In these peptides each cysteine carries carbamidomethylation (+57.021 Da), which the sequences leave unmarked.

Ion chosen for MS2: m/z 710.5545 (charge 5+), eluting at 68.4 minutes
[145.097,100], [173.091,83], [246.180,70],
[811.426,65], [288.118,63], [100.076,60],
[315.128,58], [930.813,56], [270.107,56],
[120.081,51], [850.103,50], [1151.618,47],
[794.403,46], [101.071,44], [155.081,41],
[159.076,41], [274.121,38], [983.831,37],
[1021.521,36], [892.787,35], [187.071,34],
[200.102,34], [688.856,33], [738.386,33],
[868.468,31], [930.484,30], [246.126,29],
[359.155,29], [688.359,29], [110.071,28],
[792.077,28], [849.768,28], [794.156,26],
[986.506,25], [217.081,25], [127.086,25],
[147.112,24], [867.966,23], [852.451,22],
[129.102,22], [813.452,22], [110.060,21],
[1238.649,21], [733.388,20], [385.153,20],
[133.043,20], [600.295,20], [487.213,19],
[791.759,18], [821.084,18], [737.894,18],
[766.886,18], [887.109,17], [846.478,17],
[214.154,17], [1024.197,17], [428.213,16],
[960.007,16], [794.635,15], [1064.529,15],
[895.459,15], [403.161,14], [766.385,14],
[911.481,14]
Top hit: ATDAQLCLESSPKDNPSIFVHSPHALMLQDVK
Confidence: 99%
Mods: only the fixed ones
Explained intensity: 77%
Species: Homo sapiens
Neutral mass: 3547.736 Da
Residues whose order the peaks leave open: A1-T2, S10-N15, P23-A25, M27-D30
Fragment ions:
  147.112 y1
  246.180 y2
  733.388 y6
  846.478 y7
  1151.618 y10
  1238.649 y11
  688.359 y12++
  737.894 y13++
  811.426 y14++
  867.966 y15++
  911.481 y16++
  960.007 y17++
  849.768 y23+++
  892.787 y24+++
  930.484 y25+++
  983.831 y26+++
  1021.521 y27+++
  173.091 b2
  288.118 b3
  359.155 b4
  487.213 b5
  600.295 b6
  129.102 y1-H2O
  155.081 b2-H2O
  270.107 b3-H2O
  145.097 a2
  159.076 int(DA-CO)
  187.071 int(DA)
  200.102 int(AQ)
  217.081 int(TD)
  246.126 int(LC-CO)
  274.121 int(LC)
  315.128 int(DAQ)
  385.153 int(CLE-H2O)
  403.161 int(CLE)
  428.213 int(DAQL)
  101.071 Q immonium
  110.071 H immonium
  120.081 F immonium
  133.043 C(cam) immonium
  688.856 y12++ 13C
  850.103 y23+++ 13C
  868.468 y15++ 13C
  930.813 y25+++ 13C

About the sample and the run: Origin (species): Homo sapiens. The peptides result from digestion with trypsin. Ions fragmented via HCD.